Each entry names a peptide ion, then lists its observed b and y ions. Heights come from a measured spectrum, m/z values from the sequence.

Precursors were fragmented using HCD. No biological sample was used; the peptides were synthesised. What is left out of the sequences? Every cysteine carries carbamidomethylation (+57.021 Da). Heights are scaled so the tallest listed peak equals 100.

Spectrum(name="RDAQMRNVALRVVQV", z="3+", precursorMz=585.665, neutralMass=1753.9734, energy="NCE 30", peaks=[(118.086, 79, "y1"), (246.145, 48, "y2"), (272.135, 80, "b2"), (379.690, 96, "b6²⁺"), (436.711, 64, "b7²⁺"), (521.764, 38, "b9²⁺"), (578.306, 58, "b10²⁺"), (602.271, 32, "b5"), (742.430, 100, "y13²⁺"), (784.504, 54, "y7"), (799.943, 53, "y14²⁺"), (883.572, 32, "y8"), (997.615, 62, "y9")])

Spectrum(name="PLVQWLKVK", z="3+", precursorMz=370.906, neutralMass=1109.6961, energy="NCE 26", peaks=[(147.113, 37, "y1"), (187.642, 1, "y3²⁺"), (211.144, 69, "b2"), (244.184, 7, "y4²⁺"), (246.181, 50, "y2"), (310.213, 37, "b3"), (337.223, 4, "y5²⁺"), (374.276, 89, "y3"), (401.253, 20, "y6²⁺"), (433.268, 17, "b7²⁺"), (438.271, 56, "b4"), (450.787, 57, "y7²⁺"), (482.803, 5, "b8²⁺"), (487.360, 82, "y4"), (507.329, 43, "y8²⁺"), (624.350, 28, "b5"), (673.440, 100, "y5"), (737.434, 11, "b6"), (801.498, 54, "y6"), (865.529, 3, "b7"), (900.567, 10, "y7")])

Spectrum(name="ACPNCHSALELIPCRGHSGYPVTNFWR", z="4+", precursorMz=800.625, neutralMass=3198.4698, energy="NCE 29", peaks=[(175.119, 17, "y1"), (232.075, 27, "b2"), (460.243, 16, "y7²⁺"), (570.732, 6, "b10²⁺"), (611.958, 5, "y15³⁺"), (622.310, 4, "y4"), (627.274, 7, "b11²⁺"), (723.357, 25, "y5"), (822.426, 15, "y6"), (917.434, 100, "y15²⁺"), (918.919, 17, "b16²⁺"), (919.478, 35, "y7"), (973.976, 13, "y16²⁺"), (990.141, 37, "y25³⁺"), (1030.518, 17, "y17²⁺"), (1082.542, 6, "y8"), (1095.039, 12, "y18²⁺"), (1140.456, 7, "b10"), (1141.007, 4, "b20²⁺"), (1151.581, 7, "y19²⁺"), (1226.595, 6, "y10"), (1230.616, 9, "y21²⁺"), (1253.540, 5, "b11"), (1299.145, 6, "y22²⁺")])

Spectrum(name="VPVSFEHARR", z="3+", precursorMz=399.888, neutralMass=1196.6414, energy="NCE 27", peaks=[(175.119, 34, "y1"), (197.128, 23, "b2"), (270.162, 7, "y4²⁺"), (408.217, 12, "y6²⁺"), (434.222, 2, "b8²⁺"), (451.733, 100, "y7²⁺"), (501.267, 95, "y8²⁺"), (539.316, 4, "y4"), (549.794, 95, "y9²⁺"), (668.359, 3, "y5"), (815.427, 7, "y6")])

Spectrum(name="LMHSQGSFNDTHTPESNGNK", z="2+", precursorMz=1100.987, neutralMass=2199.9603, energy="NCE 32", peaks=[(382.191, 40, "b3"), (469.223, 15, "b4"), (519.252, 22, "y5"), (597.281, 11, "b5"), (745.348, 100, "y7"), (846.395, 15, "y8"), (978.925, 45, "y18²⁺"), (983.454, 11, "y9"), (1044.445, 15, "y19²⁺"), (1084.502, 24, "y10"), (1117.473, 14, "b10"), (1355.580, 12, "b12"), (1456.627, 19, "b13"), (1604.694, 19, "y15"), (1819.784, 15, "y17")])

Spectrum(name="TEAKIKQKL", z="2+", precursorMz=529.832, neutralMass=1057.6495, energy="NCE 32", peaks=[(231.098, 100, "b2"), (260.197, 42, "y2"), (302.135, 22, "b3"), (379.268, 9, "y6²⁺"), (388.255, 13, "y3"), (400.237, 6, "b7²⁺"), (414.787, 98, "y7²⁺"), (430.230, 8, "b4"), (464.285, 70, "b8²⁺"), (479.308, 12, "y8²⁺"), (516.350, 38, "y4"), (543.314, 31, "b5"), (629.434, 35, "y5"), (757.529, 37, "y6"), (799.467, 32, "b7"), (828.567, 77, "y7")])

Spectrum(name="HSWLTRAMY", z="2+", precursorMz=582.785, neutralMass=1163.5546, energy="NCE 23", peaks=[(182.081, 16, "y1"), (225.098, 97, "b2"), (313.122, 3, "y2"), (384.159, 1, "y3"), (391.209, 3, "b6²⁺"), (411.178, 15, "b3"), (426.727, 9, "b7²⁺"), (492.248, 57, "b8²⁺"), (514.255, 2, "y8²⁺"), (524.262, 9, "b4"), (540.260, 4, "y4"), (625.309, 2, "b5"), (641.308, 22, "y5"), (754.392, 36, "y6"), (781.410, 2, "b6"), (852.448, 3, "b7"), (940.471, 100, "y7"), (1027.503, 85, "y8")])

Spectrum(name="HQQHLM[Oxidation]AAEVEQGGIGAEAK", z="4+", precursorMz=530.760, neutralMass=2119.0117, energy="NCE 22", peaks=[(147.113, 2, "y1"), (294.671, 7, "y6²⁺"), (351.693, 3, "y8²⁺"), (415.722, 17, "y9²⁺"), (418.230, 4, "y4"), (430.868, 15, "b11³⁺"), (467.222, 7, "b8²⁺"), (473.554, 8, "b12³⁺"), (475.251, 62, "y5"), (492.561, 22, "b13³⁺"), (511.569, 8, "b14³⁺"), (531.242, 100, "b4"), (531.743, 89, "b9²⁺"), (581.277, 94, "b10²⁺"), (588.335, 8, "y6"), (645.357, 22, "y7"), (645.798, 81, "b11²⁺"), (702.378, 63, "y8"), (709.828, 9, "b12²⁺"), (738.338, 10, "b13²⁺"), (766.849, 35, "b14²⁺"), (830.437, 13, "y9")])

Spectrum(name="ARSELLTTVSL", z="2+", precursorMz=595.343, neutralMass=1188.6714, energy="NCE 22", peaks=[(132.102, 9, "y1"), (219.134, 83, "y2"), (318.202, 8, "y3"), (386.222, 2, "b7²⁺"), (436.745, 13, "b8²⁺"), (486.280, 28, "b9²⁺"), (520.298, 8, "y5"), (529.796, 53, "b10²⁺"), (557.304, 5, "b5"), (670.388, 19, "b6"), (771.436, 19, "b7"), (872.484, 37, "b8"), (971.552, 100, "b9"), (1058.584, 11, "b10")])